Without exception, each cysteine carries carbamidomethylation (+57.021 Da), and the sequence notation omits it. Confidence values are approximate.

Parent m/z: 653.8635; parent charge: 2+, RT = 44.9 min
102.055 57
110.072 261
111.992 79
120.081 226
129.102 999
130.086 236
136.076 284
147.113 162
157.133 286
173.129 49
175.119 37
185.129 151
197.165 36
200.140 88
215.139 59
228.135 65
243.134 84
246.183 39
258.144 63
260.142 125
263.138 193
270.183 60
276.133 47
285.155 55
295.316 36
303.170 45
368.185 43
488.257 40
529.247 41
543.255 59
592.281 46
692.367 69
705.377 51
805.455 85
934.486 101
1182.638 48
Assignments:
147.11: y1 +K
246.18: y2 +V
692.37: y6
805.46: y7 +I
934.49: y8 +E
260.14: b2 +MK
129.10: y1-H2O
130.09: y1-NH3
285.16: int(IGN)
102.06: imm E
120.08: imm F
Proposed sequence: MKLEIGNFQVK 0.99
Modifications: none | Precursor error: +0.7 ppm | Bonds covered: 6 of 10 | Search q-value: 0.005 | Protein match: Glycine reductase complex proprotein (TPE_0063, S6A2E9) | Location: 1-11 | Neutral mass: 1305.712 Da | Residues whose order the peaks leave open: M1-K2, G6-Q9

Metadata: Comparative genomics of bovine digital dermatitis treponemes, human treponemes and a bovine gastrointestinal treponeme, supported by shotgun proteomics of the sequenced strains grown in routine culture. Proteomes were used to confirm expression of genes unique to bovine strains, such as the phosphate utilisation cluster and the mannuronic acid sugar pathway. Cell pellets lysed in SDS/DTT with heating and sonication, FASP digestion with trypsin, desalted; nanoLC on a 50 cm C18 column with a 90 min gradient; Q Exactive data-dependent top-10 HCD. Sample details: organism: Treponema pedis; material: cell pellet. Digestion was done with trypsin. MS/MS acquired on Q Exactive.